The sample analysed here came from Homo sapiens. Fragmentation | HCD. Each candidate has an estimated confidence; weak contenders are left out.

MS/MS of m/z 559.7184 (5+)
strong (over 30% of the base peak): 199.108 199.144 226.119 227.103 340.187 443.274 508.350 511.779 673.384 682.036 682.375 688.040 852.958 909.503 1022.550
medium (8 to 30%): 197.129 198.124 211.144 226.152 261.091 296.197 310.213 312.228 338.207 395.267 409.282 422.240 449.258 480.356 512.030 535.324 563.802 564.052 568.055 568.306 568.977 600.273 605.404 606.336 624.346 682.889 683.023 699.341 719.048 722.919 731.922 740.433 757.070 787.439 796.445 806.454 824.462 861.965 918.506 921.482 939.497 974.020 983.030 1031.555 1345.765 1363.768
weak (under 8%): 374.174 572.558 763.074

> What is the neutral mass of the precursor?
A neutral mass of 2793.556 Da follows from (m/z − 1.00728) × 5.

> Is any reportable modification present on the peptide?
Negative.

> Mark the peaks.
| m/z | ion |
|---|---|
| 226.119 | int(PQ) |
| 227.103 | int(PE) |
| 199.144 | b2 |
| 673.384 | y12-18(2+) |
| 688.040 | y18(3+) |
| 508.350 | b5 |
| 443.274 | y4-18 |
| 852.958 | y15-18(2+) |
| 909.503 | y16-18(2+) |
| 1022.550 | y18-18(2+) |
| 199.108 | int(PE-28) |
| 340.187 | int(PEI) |
| 409.282 | b4 |
| 312.228 | b3 |
| 310.213 | int(VLP) |
| 197.129 | int(PV) |
| 606.336 | y5-18 |
| 1031.555 | y18(2+) |
| 211.144 | int(LP) |
| 787.439 | y14-18(2+) |
| 918.506 | y16(2+) |
| 861.965 | y15(2+) |
| 198.124 | int(PQ-28) |
| 722.919 | y13-18(2+) |
| 624.346 | y5 |
| 921.482 | y8-18 |
| 600.273 | int(PEIME) |
| 796.445 | y14(2+) |
| 261.091 | int(ME) |
| 824.462 | y7 |
| 699.341 | int(PEIMEV) |
| 974.020 | y17-18(2+) |
| 480.356 | a5 |
| 605.404 | b6 |
| 806.454 | y7-18 |
| 1345.765 | y12-18 |
| 731.922 | y13(2+) |
| 422.240 | int(PVPQ) |
| 939.497 | y8 |
| 983.030 | y17(2+) |
| 1363.768 | y12 |
| 763.074 | y20(3+) |
| 374.174 | int(EIM) |

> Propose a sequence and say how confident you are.
VVLPVPQPEIMEVPKAKDTVYTKGR
P(correct): 0.99

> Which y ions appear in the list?
y5, y7, y8, y12, y13, y14, y15, y16, y17, y18 and y20.

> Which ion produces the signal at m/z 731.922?
m/z 731.922 corresponds to y13(2+), i.e. the last 13 residues (VPKAKDTVYTKGR), charge 2+.